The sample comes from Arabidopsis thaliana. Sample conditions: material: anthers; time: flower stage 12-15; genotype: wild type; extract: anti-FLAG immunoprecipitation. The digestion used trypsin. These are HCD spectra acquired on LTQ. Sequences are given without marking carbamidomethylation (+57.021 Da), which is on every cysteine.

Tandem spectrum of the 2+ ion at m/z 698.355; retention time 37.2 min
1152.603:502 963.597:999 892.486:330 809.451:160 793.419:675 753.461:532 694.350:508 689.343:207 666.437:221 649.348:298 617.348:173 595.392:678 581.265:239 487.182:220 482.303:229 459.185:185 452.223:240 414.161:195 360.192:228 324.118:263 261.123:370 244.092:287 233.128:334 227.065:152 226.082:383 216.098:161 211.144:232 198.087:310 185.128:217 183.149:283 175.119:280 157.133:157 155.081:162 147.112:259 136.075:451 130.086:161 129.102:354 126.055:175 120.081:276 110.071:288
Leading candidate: QDPYVVLEYGGR
Confidence: 90%
Other contenders: nothing close
Molecular formula: C63H94N16O20 | Calculated monoisotopic mass: 1394.6830 Da | Share of listed intensity explained: 41% | Bonds covered: 7 of 11 | Protein: Uncharacterized protein AT4g34150 (At4g34150, O49490) | Protein positions: 53-64 | Protein's organism: Arabidopsis thaliana | Observed mass: 1394.695 Da
Assigned peaks: [(175.119, "y1 +R"), (452.223, "y4 +YGG"), (581.265, "y5 +E"), (694.350, "y6 +L"), (793.419, "y7 +V"), (892.486, "y8 +V"), (1152.603, "y10 +PY"), (244.092, "b2 +QD"), (226.082, "b2-H2O"), (227.065, "b2-NH3"), (324.118, "b3-NH3"), (487.182, "b4-NH3"), (216.098, "a2"), (689.343, "precursor-H2O 2+"), (360.192, "int(PYV)"), (136.075, "imm. Y")]